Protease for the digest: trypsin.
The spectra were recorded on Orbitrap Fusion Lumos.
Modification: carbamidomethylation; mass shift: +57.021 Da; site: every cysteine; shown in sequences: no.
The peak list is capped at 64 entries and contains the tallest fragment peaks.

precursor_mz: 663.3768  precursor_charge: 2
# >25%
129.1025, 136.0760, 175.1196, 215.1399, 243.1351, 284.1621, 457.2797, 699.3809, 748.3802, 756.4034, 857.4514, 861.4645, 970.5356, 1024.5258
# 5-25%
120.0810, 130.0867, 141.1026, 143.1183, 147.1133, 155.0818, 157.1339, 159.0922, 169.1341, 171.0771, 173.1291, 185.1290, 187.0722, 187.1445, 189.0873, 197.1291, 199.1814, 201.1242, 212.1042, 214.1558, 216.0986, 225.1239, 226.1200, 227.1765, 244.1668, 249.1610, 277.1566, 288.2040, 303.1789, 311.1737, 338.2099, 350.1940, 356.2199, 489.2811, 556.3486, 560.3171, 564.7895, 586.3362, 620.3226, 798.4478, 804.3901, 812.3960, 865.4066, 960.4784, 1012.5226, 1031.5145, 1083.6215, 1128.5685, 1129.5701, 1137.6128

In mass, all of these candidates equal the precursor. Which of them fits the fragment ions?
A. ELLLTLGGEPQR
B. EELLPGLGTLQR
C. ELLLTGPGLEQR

C
Matched ions (b and y): 8 for A, 2 for B and 10 for C.

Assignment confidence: 99%
Peak assignments: y1 = 175.1196; internal-GPG = 212.1042; a2 = 215.1399; b2-H2O = 225.1239; b2 = 243.1351; y2 = 303.1789; b3-H2O = 338.2099; y6++ = 350.1940; b3 = 356.2199; y6 = 699.3809; y7 = 756.4034; y8 = 857.4514; y9 = 970.5356; y10 = 1083.6215